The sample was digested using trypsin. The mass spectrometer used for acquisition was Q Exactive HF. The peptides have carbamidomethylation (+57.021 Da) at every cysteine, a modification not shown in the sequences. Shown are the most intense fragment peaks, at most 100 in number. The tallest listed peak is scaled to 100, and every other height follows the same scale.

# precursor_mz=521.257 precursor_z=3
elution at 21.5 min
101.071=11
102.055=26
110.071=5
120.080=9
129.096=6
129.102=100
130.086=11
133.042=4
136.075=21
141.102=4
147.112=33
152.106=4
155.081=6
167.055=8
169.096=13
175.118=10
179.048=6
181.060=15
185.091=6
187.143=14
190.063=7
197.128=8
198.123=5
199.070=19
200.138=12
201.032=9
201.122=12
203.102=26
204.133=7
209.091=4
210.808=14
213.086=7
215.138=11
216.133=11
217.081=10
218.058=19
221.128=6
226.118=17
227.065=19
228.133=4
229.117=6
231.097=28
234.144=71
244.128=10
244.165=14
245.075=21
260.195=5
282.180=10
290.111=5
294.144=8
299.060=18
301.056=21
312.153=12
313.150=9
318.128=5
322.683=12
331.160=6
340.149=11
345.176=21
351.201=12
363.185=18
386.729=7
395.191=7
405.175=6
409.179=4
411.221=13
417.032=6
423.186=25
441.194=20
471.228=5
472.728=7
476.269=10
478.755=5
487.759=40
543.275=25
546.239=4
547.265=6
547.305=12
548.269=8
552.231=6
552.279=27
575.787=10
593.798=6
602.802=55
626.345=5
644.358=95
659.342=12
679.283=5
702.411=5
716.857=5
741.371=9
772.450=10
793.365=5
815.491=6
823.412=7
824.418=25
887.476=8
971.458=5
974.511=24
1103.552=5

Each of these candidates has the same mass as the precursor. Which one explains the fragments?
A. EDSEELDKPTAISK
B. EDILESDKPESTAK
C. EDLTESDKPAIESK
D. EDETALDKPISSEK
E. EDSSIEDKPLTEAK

C fits best.

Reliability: 99%
Interpreted peaks: y1-18 129.10 | y6 644.36 | y2 234.14 | y11(2+) 602.80 | y9(2+) 487.76 | y1 147.11 | int. TE 231.10 | y10(2+) 552.28 | int. TE-28 203.10 | a1 102.06 | y10-18(2+) 543.28 | y9 974.51 | b2 245.08 | y3-18 345.18 | b4-18 441.19 | b2-18 227.07 | y3 363.19 | int. LT-28 187.14 | int. PAIE 411.22 | int. PA 169.10 | y12(2+) 659.34 | int. DL-28 201.12 | y5 547.31 | y6(2+) 322.68 | y2-18 216.13 | y1-17 130.09 | b3-18 340.15 | int. LT 215.14 | a2 217.08 | y7 772.45 | int. PAI 282.18 | int. DK 244.13 | y4 476.27 | int. SDK-18 313.15 | y8 887.48 | int. LT-18 197.13 | y7(2+) 386.73 | int. TE-18 213.09 | int. SDK 331.16 | int. DL 229.12 | y11-18(2+) 593.80 | y10 1103.55 | y13(2+) 716.86 | y9-18(2+) 478.76 | y6-18 626.35 | int. TES 318.13 | int. PA-28 141.10